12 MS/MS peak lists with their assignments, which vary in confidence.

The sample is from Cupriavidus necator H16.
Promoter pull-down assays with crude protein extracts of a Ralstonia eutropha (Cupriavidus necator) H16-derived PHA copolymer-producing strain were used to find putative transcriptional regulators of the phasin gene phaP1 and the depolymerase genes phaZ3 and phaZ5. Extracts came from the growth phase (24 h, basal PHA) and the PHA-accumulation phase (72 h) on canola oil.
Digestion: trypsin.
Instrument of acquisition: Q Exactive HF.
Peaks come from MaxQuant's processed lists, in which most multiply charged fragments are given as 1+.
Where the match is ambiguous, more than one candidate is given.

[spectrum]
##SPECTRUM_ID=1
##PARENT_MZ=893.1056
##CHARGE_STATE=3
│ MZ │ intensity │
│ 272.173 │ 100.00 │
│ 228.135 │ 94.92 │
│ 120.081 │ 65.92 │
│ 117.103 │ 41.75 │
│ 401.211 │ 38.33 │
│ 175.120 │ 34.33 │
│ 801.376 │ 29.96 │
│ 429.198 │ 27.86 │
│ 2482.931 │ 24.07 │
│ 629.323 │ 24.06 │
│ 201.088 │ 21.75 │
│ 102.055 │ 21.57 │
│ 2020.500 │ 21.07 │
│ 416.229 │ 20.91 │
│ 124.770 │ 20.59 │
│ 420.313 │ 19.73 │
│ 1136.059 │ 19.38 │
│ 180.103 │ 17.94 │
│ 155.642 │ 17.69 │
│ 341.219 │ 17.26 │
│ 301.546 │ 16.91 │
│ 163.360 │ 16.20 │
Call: VQIEDAIAADQIFTTLM(+15.99)GDEVEPR
Probability: 0.90
Fragment matches: 175.120 y1 | 272.173 y2 | 401.211 y3 | 629.323 y5 | 801.376 y7 | 228.135 b2 | 341.219 b3 | 429.198 IEDA internal | 102.055 immonium E | 120.081 immonium F

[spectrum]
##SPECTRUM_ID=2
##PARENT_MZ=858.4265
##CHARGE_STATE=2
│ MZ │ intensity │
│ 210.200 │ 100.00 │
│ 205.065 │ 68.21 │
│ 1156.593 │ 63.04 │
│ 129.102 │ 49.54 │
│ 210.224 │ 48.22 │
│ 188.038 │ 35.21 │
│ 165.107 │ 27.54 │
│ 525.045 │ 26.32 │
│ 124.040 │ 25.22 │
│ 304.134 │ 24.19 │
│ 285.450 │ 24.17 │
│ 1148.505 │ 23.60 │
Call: GM(+15.99)VAGQPLMNGSEAPIK
Probability: 0.60
Fragment matches: 1156.593 y11 | 205.065 b2 | 304.134 b3 | 129.102 y1-H2O

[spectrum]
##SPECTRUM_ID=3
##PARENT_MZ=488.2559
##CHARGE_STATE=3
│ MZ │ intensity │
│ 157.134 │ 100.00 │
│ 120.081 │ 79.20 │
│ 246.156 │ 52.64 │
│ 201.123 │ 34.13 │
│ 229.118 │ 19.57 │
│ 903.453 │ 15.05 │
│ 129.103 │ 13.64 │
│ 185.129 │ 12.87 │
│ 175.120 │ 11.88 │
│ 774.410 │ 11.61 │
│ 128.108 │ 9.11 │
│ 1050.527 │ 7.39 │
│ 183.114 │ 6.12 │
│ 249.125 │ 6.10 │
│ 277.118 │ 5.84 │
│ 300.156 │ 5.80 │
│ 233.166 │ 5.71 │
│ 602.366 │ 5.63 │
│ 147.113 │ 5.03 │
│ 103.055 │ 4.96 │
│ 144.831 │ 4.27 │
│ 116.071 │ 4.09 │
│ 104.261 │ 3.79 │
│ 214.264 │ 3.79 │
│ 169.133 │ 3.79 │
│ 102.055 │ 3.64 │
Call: AIDLFEGDKIDAR
Probability: 0.99
Fragment matches: 175.120 y1 | 246.156 y2 | 602.366 y5 | 774.410 y7 | 903.453 y8 | 1050.527 y9 | 185.129 b2 | 300.156 b3 | 157.134 a2 | 201.123 ID-CO internal | 229.118 ID internal | 249.125 FE-CO internal | 277.118 FE internal | 102.055 immonium E | 120.081 immonium F

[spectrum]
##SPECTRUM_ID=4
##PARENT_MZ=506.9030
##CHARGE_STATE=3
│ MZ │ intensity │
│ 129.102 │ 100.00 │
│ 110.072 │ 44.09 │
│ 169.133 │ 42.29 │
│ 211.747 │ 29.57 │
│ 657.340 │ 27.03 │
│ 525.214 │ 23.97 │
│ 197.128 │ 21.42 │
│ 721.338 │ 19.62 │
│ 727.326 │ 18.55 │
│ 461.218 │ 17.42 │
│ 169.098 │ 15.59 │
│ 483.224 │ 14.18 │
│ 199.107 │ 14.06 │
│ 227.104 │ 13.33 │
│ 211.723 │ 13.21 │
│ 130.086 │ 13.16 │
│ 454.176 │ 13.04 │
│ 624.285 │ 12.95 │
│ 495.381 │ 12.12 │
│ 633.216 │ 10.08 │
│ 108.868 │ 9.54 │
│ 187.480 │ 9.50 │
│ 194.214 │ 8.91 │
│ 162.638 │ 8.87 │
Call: GKDEAPEAPVAC(+57.02)M(+15.99)K
Probability: 0.90
Fragment matches: 454.176 y3 | 525.214 y4 | 624.285 y5 | 721.338 y6 | 461.218 y8++ | 727.326 b7 | 129.102 y1-H2O | 130.086 y1-NH3 | 657.340 y6-CH4SO | 169.098 b2-NH3 | 483.224 b5-H2O

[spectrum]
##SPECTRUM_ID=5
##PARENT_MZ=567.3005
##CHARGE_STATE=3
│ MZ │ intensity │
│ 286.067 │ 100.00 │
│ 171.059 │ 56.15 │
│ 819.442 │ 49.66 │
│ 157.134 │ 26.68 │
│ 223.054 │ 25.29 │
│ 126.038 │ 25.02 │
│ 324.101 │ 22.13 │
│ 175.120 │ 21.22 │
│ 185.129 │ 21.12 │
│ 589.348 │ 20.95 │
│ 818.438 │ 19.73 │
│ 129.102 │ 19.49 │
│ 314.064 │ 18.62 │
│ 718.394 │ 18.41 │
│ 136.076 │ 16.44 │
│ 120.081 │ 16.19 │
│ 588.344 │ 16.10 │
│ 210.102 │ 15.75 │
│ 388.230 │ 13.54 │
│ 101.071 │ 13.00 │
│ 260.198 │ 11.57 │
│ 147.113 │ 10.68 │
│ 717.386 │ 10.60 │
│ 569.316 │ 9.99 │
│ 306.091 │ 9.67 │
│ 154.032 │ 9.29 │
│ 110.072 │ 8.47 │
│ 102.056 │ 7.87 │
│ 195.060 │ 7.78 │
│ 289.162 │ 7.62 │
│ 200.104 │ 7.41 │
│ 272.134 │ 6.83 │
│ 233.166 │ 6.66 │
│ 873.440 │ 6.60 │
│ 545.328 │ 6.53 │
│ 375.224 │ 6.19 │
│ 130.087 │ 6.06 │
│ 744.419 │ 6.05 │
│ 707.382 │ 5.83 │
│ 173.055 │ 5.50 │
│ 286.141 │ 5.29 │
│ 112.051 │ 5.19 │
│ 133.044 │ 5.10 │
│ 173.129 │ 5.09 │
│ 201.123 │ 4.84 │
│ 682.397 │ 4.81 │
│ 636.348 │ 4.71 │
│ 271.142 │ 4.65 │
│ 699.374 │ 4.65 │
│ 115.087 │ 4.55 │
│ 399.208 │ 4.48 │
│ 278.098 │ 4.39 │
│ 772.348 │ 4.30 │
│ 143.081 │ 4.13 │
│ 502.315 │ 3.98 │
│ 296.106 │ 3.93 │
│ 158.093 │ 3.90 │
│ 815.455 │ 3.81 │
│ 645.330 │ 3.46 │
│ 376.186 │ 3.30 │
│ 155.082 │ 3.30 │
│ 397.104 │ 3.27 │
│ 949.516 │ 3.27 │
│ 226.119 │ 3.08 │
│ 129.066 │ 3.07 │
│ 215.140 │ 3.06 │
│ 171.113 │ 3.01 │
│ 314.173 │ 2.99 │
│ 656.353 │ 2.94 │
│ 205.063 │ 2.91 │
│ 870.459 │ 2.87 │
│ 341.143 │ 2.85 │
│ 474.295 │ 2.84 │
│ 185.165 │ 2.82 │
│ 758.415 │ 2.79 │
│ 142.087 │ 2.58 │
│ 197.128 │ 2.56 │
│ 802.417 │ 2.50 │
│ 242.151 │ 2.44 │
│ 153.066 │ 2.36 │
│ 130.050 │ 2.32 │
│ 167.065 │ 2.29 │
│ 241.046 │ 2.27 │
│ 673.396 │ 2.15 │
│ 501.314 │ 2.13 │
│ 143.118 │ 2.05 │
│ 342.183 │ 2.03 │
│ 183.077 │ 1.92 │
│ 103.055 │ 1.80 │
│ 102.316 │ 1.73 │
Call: LAASQGDELAAQAVDIK
Probability: 0.90
Fragment matches: 147.113 y1 | 260.198 y2 | 375.224 y3 | 474.295 y4 | 545.328 y5 | 673.396 y6 | 744.419 y7 | 815.455 y8 | 185.129 b2 | 772.348 b8 | 129.102 y1-H2O | 130.087 y1-NH3 | 656.353 y6-NH3 | 157.134 a2 | 101.071 immonium Q | 102.056 immonium E

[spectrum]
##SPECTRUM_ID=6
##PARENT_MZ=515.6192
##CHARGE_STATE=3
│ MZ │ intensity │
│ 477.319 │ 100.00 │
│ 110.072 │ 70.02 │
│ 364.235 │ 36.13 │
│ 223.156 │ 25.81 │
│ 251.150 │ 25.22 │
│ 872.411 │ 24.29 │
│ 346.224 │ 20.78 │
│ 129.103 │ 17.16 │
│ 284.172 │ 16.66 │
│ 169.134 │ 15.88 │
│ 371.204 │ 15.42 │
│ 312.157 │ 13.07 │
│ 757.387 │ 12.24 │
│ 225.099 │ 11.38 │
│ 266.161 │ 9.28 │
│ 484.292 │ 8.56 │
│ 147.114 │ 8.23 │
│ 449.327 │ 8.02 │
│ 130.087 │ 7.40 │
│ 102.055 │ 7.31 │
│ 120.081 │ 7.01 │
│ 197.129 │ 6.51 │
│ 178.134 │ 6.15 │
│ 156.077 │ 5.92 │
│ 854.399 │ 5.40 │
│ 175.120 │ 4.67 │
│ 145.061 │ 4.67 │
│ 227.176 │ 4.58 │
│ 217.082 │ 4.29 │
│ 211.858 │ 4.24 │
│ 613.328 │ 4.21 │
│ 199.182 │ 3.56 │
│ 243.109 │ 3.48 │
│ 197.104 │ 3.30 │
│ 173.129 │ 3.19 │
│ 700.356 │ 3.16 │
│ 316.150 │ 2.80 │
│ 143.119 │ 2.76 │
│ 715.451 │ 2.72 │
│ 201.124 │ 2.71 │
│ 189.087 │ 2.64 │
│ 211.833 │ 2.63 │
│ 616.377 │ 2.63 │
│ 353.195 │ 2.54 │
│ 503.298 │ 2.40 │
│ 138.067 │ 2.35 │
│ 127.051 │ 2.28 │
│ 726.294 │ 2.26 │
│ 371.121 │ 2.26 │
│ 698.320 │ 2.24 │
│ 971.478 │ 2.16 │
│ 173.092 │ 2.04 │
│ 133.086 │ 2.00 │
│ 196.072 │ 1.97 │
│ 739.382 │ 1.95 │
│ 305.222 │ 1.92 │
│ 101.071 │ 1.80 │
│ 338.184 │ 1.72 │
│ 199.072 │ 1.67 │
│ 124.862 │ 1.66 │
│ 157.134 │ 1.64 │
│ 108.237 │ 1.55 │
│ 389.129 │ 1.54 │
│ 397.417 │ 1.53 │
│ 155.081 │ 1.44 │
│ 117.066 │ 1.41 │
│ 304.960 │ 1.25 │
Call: HILLPVDGSELSHK
Probability: 0.99
Fragment matches: 147.114 y1 | 284.172 y2 | 371.204 y3 | 484.292 y4 | 613.328 y5 | 700.356 y6 | 757.387 y7 | 872.411 y8 | 971.478 y9 | 251.150 b2 | 364.235 b3 | 477.319 b4 | 129.103 y1-H2O | 130.087 y1-NH3 | 266.161 y2-H2O | 353.195 y3-H2O | 739.382 y7-H2O | 854.399 y8-H2O | 346.224 b3-H2O | 223.156 a2 | 449.327 a4 | 117.066 GS-CO internal | 127.051 GS-H2O internal | 145.061 GS internal | 169.134 PV-CO internal | 173.129 LS-CO internal | 189.087 SE-CO internal | 197.104 SH-CO internal | 197.129 PV internal | 199.072 SE-H2O internal | 199.182 IL-CO internal | 201.124 LS internal | 217.082 SE internal | 225.099 SH internal | 227.176 IL internal | 312.157 PVD internal | 338.184 LSH internal | 389.129 DGSE internal | 102.055 immonium E | 110.072 immonium H

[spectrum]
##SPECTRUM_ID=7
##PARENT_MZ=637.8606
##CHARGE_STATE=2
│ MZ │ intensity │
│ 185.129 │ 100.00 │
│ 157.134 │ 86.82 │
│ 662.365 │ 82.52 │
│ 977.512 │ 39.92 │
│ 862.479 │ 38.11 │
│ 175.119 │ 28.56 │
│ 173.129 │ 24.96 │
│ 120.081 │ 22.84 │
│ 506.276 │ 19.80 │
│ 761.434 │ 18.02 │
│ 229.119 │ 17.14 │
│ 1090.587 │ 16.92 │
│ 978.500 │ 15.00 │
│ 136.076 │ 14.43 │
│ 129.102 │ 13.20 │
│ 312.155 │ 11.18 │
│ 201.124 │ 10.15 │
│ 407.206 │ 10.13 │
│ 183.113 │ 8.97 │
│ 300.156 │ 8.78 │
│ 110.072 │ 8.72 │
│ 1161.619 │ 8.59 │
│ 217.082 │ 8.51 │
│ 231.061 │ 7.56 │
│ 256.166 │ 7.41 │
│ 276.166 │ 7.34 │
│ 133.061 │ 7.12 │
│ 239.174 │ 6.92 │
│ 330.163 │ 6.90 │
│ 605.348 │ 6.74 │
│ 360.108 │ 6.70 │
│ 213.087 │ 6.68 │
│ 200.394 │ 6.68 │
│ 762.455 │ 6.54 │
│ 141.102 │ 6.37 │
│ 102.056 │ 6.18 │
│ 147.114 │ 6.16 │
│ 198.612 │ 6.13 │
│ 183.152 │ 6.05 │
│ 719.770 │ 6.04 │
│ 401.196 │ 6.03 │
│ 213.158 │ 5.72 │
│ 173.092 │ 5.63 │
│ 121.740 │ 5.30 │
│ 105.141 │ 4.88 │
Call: LALDTVGVVMTR
Probability: 0.99
Fragment matches: 175.119 y1 | 276.166 y2 | 407.206 y3 | 506.276 y4 | 605.348 y5 | 662.365 y6 | 761.434 y7 | 862.479 y8 | 977.512 y9 | 1090.587 y10 | 1161.619 y11 | 185.129 b2 | 157.134 a2 | 173.129 TV-CO internal | 183.113 TV-H2O internal | 201.124 TV internal | 217.082 DT internal | 229.119 LD internal | 256.166 VGV internal | 300.156 ALD internal

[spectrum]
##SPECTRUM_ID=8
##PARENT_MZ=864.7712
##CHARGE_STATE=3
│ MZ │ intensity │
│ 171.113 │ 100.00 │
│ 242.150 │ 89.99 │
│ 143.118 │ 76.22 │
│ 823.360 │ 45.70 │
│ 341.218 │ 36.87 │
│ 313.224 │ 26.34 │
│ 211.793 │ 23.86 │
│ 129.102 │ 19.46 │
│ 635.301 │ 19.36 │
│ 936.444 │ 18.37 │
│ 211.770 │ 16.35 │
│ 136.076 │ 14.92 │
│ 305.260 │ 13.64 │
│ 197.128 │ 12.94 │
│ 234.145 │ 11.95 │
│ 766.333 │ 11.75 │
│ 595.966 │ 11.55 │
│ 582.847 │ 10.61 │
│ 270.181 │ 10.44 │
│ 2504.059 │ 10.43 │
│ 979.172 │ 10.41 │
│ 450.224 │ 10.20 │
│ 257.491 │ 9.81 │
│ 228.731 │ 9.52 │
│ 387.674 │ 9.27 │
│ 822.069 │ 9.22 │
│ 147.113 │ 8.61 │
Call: VAAVVAELRPDGSYEVIGMGQSESK
Probability: 0.90
Fragment matches: 147.113 y1 | 234.145 y2 | 450.224 y4 | 635.301 y6 | 766.333 y7 | 823.360 y8 | 936.444 y9 | 171.113 b2 | 242.150 b3 | 341.218 b4 | 129.102 y1-H2O | 143.118 a2 | 313.224 a4 | 270.181 AVV internal | 136.076 immonium Y

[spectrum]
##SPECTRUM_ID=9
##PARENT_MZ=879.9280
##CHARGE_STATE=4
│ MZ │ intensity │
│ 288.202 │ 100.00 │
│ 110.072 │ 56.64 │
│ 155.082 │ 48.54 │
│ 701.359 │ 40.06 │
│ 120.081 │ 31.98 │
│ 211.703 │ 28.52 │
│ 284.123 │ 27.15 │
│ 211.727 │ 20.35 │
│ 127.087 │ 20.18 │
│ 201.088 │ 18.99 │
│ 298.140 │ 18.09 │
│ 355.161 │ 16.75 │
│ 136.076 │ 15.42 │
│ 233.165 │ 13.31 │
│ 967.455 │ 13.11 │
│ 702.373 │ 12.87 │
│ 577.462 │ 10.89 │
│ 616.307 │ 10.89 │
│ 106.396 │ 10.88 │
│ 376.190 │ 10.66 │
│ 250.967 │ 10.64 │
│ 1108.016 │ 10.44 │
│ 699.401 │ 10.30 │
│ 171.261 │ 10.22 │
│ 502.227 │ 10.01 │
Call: GPEAFIDLPSDPAEREQAIDDALVEHPGSGDLR
Probability: 0.60
Fragment matches: 288.202 y2 | 701.359 y7 | 967.455 y9 | 155.082 b2 | 284.123 b3 | 355.161 b4 | 502.227 b5 | 127.087 a2 | 201.088 EA internal | 298.140 PEA internal | 110.072 immonium H | 120.081 immonium F

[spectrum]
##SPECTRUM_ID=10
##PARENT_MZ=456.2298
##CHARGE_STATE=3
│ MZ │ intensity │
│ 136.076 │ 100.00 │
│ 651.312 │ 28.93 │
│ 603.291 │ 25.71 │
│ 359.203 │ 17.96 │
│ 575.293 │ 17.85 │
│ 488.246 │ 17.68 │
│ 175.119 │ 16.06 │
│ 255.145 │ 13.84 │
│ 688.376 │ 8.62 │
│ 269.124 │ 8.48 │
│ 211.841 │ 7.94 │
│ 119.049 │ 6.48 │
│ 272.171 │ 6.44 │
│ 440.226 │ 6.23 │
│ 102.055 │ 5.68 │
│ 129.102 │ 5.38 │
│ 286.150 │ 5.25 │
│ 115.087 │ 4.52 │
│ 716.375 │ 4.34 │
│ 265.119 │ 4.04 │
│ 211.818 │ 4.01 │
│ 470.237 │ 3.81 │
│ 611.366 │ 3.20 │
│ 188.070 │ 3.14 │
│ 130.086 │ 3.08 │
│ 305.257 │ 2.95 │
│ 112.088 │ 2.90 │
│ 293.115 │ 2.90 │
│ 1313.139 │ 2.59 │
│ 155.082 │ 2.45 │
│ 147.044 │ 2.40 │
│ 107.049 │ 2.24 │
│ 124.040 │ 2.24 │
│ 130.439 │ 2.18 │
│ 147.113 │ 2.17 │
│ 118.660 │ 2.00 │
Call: ERPGYIYESPR
Probability: 0.99
Fragment matches: 175.119 y1 | 272.171 y2 | 359.203 y3 | 488.246 y4 | 651.312 y5 | 286.150 b2 | 440.226 b4 | 603.291 b5 | 716.375 b6 | 255.145 y2-NH3 | 470.237 y4-H2O | 269.124 b2-NH3 | 102.055 a1 | 575.293 a5 | 688.376 a6 | 155.082 PG internal | 265.119 YE-CO internal | 293.115 YE internal | 112.088 immonium R-NH3 | 136.076 immonium Y

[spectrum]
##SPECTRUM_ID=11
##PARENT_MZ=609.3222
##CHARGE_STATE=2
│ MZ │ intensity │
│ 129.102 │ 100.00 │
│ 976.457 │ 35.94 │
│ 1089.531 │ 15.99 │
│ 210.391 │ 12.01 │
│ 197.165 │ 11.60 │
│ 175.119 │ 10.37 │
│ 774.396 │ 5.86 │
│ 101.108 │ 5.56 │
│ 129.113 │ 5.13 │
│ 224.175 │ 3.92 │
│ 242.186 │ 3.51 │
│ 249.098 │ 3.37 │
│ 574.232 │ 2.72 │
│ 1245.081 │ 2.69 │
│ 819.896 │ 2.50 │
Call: KISDEEIVER
Probability: 0.90
Fragment matches: 175.119 y1 | 774.396 y6 | 976.457 y8 | 1089.531 y9 | 242.186 b2 | 224.175 b2-H2O | 101.108 a1 | 129.113 immonium R

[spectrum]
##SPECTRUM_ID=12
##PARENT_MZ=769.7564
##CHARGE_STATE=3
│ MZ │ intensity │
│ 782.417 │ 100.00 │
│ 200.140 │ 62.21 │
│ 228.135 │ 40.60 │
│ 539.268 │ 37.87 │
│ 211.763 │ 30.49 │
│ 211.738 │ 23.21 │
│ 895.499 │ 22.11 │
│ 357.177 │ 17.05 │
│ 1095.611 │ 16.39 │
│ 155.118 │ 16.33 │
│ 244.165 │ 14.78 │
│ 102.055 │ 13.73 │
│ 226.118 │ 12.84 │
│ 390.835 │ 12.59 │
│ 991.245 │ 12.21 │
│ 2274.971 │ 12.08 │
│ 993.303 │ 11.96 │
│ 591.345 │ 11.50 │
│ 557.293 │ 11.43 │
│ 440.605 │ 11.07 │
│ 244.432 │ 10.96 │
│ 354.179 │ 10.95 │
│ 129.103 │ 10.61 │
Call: NLETVVAATLEASLLPQQNAPK
Probability: 0.90
Fragment matches: 244.165 y2 | 782.417 y7 | 895.499 y8 | 1095.611 y10 | 228.135 b2 | 357.177 b3 | 557.293 b5 | 129.103 y1-H2O | 200.140 a2 | 226.118 PQ internal | 354.179 PQQ internal | 102.055 immonium E